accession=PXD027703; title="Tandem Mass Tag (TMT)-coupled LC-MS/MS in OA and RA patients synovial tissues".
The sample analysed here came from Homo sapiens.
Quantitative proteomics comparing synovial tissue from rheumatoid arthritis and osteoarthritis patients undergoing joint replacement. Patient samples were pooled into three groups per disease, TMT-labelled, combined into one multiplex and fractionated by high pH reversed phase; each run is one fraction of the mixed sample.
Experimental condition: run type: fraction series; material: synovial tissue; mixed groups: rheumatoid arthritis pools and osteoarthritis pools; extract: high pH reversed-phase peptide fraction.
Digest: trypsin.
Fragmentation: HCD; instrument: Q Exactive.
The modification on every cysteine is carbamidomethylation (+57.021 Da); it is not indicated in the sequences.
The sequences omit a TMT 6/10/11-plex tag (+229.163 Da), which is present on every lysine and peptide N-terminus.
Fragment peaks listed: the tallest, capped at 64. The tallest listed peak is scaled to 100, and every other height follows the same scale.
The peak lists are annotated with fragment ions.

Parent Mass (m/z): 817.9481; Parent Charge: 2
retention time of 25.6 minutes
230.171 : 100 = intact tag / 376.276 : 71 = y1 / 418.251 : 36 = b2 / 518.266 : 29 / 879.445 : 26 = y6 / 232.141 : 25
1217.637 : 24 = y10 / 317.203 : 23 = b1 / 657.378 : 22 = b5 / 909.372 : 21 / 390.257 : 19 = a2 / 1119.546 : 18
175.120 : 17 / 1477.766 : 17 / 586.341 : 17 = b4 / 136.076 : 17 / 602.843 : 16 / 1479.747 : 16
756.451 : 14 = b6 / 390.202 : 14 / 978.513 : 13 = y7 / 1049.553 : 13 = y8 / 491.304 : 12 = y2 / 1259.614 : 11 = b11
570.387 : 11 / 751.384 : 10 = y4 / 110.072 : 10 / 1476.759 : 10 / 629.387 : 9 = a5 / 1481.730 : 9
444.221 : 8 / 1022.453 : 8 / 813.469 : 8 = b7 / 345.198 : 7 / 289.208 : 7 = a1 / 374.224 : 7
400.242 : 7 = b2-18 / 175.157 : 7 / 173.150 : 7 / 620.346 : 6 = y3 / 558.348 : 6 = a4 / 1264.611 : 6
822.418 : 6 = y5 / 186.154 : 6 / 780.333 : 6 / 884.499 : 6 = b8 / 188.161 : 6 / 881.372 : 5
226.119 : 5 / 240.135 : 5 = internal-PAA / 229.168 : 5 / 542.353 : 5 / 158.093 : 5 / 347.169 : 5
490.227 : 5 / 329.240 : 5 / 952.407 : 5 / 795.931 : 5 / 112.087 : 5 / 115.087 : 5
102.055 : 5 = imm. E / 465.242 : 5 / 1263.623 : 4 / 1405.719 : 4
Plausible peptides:
1. STPAAVGAMEDK [99%]
Chemical formula: C64[13C]8H121N15[15N]2O23S | Mass error: +4.0 ppm | Share of listed intensity explained: 56% | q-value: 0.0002 | Protein: Testin (TES, Q9UGI8) | Taxon: Homo sapiens | Measured neutral mass: 1633.882 Da | Order taken from the database: P3-A4